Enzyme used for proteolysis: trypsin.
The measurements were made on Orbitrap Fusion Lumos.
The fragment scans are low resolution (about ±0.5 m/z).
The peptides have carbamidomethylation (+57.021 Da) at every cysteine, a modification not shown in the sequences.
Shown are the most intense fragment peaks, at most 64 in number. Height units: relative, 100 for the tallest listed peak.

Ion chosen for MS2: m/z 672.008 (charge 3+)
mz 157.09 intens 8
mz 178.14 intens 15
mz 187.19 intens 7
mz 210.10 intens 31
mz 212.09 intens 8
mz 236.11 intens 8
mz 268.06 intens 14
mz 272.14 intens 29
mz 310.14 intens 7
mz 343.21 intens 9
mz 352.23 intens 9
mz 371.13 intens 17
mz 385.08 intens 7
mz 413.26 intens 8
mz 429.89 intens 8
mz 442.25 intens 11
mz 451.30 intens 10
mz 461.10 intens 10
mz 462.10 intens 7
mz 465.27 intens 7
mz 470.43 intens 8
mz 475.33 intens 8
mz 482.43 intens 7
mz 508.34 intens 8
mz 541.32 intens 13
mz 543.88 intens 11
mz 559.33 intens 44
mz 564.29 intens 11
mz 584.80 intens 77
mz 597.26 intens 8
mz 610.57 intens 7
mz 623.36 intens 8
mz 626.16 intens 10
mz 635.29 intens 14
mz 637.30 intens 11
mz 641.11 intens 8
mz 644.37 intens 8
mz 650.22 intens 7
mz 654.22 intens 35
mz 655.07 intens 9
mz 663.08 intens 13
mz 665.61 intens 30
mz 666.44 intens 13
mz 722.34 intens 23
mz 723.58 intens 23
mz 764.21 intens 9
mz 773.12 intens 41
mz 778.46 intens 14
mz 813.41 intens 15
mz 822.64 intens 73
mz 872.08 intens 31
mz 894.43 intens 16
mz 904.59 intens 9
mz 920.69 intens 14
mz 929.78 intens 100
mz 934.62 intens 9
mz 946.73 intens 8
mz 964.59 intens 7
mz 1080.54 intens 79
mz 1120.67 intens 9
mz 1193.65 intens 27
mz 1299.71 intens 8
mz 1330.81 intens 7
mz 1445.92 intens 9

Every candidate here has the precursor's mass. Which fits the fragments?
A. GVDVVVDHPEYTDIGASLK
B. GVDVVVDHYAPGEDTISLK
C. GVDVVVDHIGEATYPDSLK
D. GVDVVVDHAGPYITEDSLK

C, peptide GVDVVVDHIGEATYPDSLK.

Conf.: secure
Annotation: 157.09 (b2); 272.14 (b3); 371.13 (b4); 442.25 (a5); 559.33 (y5); 597.26 (y11(2+)); 665.61 (y12(2+)); 722.34 (y6); 723.58 (y13(2+)); 773.12 (y14(2+)); 813.41 (y15-H2O(2+)); 822.64 (y15(2+)); 872.08 (y16(2+)); 894.43 (y8); 920.69 (y17-H2O(2+)); 929.78 (y17(2+)); 934.62 (b18(2+) or b9); 1080.54 (y10); 1120.67 (b11); 1193.65 (y11); 1330.81 (y12)